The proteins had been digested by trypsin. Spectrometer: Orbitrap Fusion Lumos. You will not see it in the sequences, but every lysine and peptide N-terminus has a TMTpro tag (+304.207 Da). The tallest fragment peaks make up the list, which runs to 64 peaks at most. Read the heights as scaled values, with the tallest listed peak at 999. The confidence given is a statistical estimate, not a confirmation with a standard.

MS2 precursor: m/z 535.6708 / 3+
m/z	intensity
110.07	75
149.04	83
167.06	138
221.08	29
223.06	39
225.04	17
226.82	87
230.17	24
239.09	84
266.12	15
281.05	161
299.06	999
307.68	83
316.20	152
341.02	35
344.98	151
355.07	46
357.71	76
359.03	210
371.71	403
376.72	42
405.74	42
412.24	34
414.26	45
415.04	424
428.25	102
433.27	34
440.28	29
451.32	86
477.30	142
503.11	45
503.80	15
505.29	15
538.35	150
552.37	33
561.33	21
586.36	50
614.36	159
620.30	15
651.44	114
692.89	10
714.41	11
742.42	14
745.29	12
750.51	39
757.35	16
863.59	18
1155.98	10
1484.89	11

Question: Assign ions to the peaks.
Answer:
| m/z | ion |
|---|---|
| 110.07 | imm. H |
| 307.68 | b3^2+ |
| 371.71 | b4^2+ |
| 428.25 | b5^2+ |
| 451.32 | y1 |
| 477.30 | b2 |
| 538.35 | y2 |
| 586.36 | a3 |
| 614.36 | b3 |
| 651.44 | y3 |
| 742.42 | b4 |
| 750.51 | y4 |
| 863.59 | y5 |

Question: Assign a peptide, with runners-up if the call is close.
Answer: TAHQLVLSK
Reliability: very strong, 99%
Alternative assignments: -

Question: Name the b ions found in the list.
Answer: b2, b3, b4 and b5.

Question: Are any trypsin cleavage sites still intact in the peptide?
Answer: The peptide contains none.

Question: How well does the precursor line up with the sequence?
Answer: The computed m/z is 535.6708; the error is therefore -0.1 ppm.

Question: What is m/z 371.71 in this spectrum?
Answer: What appears at m/z 371.71 is b4^2+, namely the first 4 residues (TAHQ), charge 2+.